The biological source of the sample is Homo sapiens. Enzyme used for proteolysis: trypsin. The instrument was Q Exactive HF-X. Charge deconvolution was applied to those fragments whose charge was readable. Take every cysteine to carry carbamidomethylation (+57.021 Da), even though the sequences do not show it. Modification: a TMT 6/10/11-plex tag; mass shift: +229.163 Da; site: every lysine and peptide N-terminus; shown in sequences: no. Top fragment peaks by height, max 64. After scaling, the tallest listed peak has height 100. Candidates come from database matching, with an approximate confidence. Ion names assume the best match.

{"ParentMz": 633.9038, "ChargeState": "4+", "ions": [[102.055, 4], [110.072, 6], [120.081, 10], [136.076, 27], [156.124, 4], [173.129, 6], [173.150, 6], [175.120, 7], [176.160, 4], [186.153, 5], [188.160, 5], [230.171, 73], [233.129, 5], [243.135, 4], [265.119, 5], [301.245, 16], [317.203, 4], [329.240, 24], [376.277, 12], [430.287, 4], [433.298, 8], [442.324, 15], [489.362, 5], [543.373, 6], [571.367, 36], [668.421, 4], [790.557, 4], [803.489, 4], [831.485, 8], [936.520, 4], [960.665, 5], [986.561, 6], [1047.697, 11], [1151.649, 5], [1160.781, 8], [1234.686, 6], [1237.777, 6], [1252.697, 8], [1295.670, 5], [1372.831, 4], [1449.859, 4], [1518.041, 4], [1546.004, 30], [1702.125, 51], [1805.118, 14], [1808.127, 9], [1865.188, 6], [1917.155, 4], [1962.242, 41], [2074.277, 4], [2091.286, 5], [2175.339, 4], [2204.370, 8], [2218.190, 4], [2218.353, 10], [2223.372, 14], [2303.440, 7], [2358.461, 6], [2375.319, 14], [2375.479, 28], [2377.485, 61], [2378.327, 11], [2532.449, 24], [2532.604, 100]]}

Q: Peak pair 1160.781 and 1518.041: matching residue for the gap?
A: Subtraction gives 357.260, which matches the residue mass of lysine (K) with a TMT 6/10/11-plex tag (357.258).

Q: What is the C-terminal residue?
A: Lysine, K.

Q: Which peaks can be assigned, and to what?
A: immonium E 102.055, immonium Y 136.076, intact tag 230.171, a1 301.245, b1 329.240, y1 376.277, y2 433.298, b2 442.324, a3 543.373, b3 571.367, b4 668.421, y3 790.557, a5 803.489, b5 831.485, y5 960.665, y6 1047.697, y7 1160.781, b8 1372.831, y8 1518.041, y10 1702.125, y11 1865.188, y12 1962.242, y13-NH3 2074.277, y13 2091.286, y14 2204.370, parent 2532.604

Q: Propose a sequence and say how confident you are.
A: VLEPYPSKLSGLKGK
Est. probability: 0.99

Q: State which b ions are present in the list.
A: b1, b2, b3, b4, b5 and b8.

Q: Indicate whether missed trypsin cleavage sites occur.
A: 2 missed: after K8 and K13.

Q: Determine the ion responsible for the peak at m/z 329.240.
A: The signal at m/z 329.240 is annotated b1: the first residue (V), charge 1+.

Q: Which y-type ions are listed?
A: y1, y2, y3, y5, y6, y7, y8, y10, y11, y12, y13 and y14.